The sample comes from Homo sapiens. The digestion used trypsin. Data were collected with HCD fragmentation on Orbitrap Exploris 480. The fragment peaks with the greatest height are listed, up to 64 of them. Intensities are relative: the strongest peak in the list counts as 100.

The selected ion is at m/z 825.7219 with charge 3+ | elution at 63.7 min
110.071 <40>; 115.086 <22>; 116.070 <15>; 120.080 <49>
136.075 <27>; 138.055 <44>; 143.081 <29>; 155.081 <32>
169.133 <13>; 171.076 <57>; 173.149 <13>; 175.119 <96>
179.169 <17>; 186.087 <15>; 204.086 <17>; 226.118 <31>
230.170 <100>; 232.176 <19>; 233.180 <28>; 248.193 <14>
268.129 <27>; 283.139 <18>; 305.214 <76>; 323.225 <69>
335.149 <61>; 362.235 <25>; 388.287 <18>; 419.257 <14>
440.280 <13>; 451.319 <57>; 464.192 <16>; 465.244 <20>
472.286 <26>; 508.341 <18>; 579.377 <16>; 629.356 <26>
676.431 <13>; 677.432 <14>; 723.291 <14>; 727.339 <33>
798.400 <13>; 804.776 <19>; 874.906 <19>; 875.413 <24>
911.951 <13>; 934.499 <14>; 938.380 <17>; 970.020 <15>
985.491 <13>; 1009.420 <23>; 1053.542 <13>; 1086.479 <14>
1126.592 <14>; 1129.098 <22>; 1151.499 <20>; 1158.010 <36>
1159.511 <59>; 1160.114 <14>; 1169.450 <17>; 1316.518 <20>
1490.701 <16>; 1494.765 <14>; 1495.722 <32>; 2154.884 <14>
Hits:
1. (+304.21)-C(+57.02)FDK(+304.21)FC(+57.02)ANTC(+57.02)VEC(+57.02)R	near certain, 99%
Molecular formula: C91[13C]14H165N25[15N]4O31S4
Monoisotopic mass: 2474.1460 Da
Intensity explained: 28%
Bond coverage: 10 of 13
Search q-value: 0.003
From protein: Four and a half LIM domains protein 1 (FHL1, Q13642)
Position in protein: 31-44
Precursor neutral mass: 2474.144 Da
Residues whose order the peaks leave open: F2-D3, N8-T9, C10-V11
Annotation: immonium F at 120.08, y1 at 175.12, intact tag at 305.21, y2 at 335.15, y3 at 464.19, b1 at 465.24, y5 at 723.29, b3 at 727.34, y11²⁺ at 874.91, y11²⁺+i at 875.41, y7 at 938.38, y8 at 1009.42, y9 at 1169.45, y10 at 1316.52